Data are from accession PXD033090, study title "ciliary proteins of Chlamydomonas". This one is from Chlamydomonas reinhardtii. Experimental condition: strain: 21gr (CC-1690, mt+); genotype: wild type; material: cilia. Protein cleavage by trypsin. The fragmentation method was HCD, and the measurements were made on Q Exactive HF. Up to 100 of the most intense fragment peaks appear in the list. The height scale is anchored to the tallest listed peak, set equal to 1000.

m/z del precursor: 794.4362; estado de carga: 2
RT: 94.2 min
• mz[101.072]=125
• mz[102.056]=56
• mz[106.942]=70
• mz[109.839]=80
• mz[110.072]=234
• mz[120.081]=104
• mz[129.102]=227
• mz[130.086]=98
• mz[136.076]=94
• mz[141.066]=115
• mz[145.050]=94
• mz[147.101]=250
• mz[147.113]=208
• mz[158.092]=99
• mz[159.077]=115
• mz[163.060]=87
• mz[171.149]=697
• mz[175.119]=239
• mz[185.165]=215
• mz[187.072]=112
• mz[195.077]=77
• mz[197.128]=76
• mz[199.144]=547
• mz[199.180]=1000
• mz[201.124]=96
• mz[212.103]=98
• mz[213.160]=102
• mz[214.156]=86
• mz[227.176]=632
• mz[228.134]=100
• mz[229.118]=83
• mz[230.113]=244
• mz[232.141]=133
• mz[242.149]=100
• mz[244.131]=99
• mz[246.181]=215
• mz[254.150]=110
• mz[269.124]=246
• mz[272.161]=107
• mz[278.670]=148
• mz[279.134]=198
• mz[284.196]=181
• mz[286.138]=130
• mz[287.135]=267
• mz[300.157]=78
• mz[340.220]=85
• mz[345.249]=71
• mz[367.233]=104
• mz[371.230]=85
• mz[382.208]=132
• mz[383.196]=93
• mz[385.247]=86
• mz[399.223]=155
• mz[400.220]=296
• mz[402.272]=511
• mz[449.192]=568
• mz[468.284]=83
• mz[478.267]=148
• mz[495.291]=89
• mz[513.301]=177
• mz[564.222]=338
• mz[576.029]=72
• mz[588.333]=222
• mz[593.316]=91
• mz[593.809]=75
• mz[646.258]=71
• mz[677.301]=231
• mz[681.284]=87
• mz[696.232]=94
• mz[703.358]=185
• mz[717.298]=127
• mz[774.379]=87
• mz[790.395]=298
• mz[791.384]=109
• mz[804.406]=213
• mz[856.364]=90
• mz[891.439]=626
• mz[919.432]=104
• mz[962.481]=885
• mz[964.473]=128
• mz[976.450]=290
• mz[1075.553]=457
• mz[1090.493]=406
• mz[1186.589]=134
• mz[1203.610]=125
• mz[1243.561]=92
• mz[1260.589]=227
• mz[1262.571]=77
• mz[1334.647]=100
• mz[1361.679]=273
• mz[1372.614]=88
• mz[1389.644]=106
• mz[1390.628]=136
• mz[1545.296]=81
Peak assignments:
imm. Q	101.072
y_1-H2O	129.102
y_1-NH3	130.086
y_1	147.113
a_2	199.180
b_2	227.176
y_2	246.181
internal LGT-H2O	254.150
internal GTQ-H2O	269.124
internal LGT	272.161
b_3	284.196
internal GTQ	287.135
y_3	345.249
b_4-H2O	367.233
b_4	385.247
internal LGTQ	400.220
y_4	402.272
b_5-H2O	495.291
b_5	513.301
y_6	588.333
y_12-H2O^2	593.316
y_12-NH3^2	593.809
y_7	703.358
y_8	804.406
y_9	891.439
y_10	962.481
y_11	1075.553
b_12	1186.589
y_12	1203.610
y_14	1361.679
Peptide: ILGTQLASTDADGVVK (secure, 99%)
Calculated mass: 1586.8516 Da; Precursor error: +4.0 ppm; Explained intensity: 45%; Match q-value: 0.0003; Peptide ends: one end was not made by the enzyme